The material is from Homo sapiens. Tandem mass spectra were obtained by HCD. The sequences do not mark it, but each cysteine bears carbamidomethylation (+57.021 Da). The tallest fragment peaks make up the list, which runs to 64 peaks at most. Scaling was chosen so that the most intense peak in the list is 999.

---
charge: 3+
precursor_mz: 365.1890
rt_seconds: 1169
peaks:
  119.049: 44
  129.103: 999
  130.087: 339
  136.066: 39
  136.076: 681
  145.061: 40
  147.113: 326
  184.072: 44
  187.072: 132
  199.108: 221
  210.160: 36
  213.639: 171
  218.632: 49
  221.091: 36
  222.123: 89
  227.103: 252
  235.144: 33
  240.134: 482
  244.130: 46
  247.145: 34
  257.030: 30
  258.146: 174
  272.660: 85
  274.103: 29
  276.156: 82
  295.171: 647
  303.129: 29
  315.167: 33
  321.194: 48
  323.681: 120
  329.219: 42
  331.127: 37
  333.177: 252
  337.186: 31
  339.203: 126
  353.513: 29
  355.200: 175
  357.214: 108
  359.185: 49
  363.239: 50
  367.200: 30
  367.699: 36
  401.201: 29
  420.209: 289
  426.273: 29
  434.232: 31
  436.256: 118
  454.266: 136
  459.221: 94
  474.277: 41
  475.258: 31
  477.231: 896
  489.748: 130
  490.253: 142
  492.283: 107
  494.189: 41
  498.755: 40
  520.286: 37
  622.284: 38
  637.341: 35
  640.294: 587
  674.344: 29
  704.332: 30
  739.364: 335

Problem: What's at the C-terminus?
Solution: It is lysine (K).

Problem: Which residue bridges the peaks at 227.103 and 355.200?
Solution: Here the gap is 128.097, a match for lysine (K) with its residue mass of 128.095.

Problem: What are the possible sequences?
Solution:
* PEKVYGSGEK (confidence 0.99)

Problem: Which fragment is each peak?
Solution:
mz,ion
129.103,y(1)-H2O+
130.087,y(1)-NH3+
136.076,imm Y
145.061,int(GS)
147.113,y(1)+
187.072,int(GE)
199.108,a(2)+
218.632,b(4)-H2O++
221.091,int(YG)
227.103,b(2)+
258.146,y(2)-H2O+
274.103,int(SGE)
276.156,y(2)+
315.167,y(3)-H2O+
331.127,int(GSGE)
333.177,y(3)+
337.186,b(3)-H2O+
339.203,int(EKV-H2O)
355.200,b(3)+
357.214,int(EKV)
359.185,precursor-H2O+++
420.209,y(4)+
426.273,a(4)+
434.232,y(8)++
436.256,b(4)-H2O+
454.266,b(4)+
459.221,y(5)-H2O+
477.231,y(5)+
489.748,y(9)-H2O++
490.253,y(9)-H2O++ isotope
498.755,y(9)++
622.284,y(6)-H2O+
640.294,y(6)+
739.364,y(7)+

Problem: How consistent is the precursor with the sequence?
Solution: Theory gives m/z 365.1890; the error is then 0.0 ppm.

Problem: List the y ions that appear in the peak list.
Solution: y1, y2, y3, y4, y5, y6, y7, y8 and y9.

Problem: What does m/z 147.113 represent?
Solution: m/z 147.113 is labelled y(1)+, which refers to the last residue (K), charge 1+.

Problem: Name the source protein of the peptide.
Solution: Thioredoxin-interacting protein (TXNIP, Q9H3M7), residues 17 to 26.